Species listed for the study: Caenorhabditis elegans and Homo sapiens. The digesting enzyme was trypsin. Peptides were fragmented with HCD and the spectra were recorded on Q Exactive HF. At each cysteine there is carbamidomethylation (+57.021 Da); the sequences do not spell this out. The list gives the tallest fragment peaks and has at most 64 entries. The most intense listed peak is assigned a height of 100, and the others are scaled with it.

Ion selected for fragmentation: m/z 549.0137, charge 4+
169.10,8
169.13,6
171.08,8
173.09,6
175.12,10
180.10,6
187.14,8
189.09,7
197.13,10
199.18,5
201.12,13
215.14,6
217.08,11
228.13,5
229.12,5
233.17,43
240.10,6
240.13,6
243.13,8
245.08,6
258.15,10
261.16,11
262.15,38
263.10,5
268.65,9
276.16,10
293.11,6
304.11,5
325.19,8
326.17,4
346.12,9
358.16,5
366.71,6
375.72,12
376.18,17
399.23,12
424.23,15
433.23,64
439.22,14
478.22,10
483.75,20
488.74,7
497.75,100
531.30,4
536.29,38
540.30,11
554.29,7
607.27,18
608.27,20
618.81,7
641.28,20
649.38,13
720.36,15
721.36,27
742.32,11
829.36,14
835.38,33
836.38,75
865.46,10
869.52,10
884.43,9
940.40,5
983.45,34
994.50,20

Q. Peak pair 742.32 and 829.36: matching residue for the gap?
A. The spacing comes out at 87.04. That corresponds to serine (S), residue mass 87.03.

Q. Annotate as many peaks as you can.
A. 497.75 = b8²⁺, 433.23 = b7²⁺, 536.29 = b4, 994.50 = b8, 641.28 = y5, 424.23 = b7-H2O²⁺, 829.36 = y7, 439.22 = y3, 649.38 = b5, 399.23 = b3, 375.72 = b6²⁺, 742.32 = y6, 217.08 = internal TD, 197.13 = internal IT-H2O, 258.15 = y2-H2O, 276.16 = y2, 865.46 = b7, 346.12 = internal TDE, 268.65 = b4²⁺, 187.14 = internal IT-CO, 325.19 = b5²⁺, 171.08 = internal ST-H2O, 243.13 = internal IE, 488.74 = b8-H2O²⁺, 189.09 = internal ST, 554.29 = b9²⁺, 618.81 = b10²⁺, 293.11 = internal YE, 366.71 = b6-H2O²⁺, 245.08 = internal DE, 215.14 = internal IT, 940.40 = y8-NH3, 304.11 = internal TSD, 358.16 = internal DEI

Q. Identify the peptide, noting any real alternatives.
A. RIEHITDEIEQSTSDYEK
Reliability: almost certain

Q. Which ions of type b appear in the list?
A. b3, b4, b5, b6, b7, b8, b9 and b10.

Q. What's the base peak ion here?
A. At m/z 497.75 the ion is b8²⁺, which denotes the first 8 residues (RIEHITDE), charge 2+.

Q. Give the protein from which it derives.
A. Chaperonin homolog Hsp-60, mitochondrial (hsp-60, P50140, Caenorhabditis elegans), residues 361 to 378 (not unique: other genes encoding it, 1).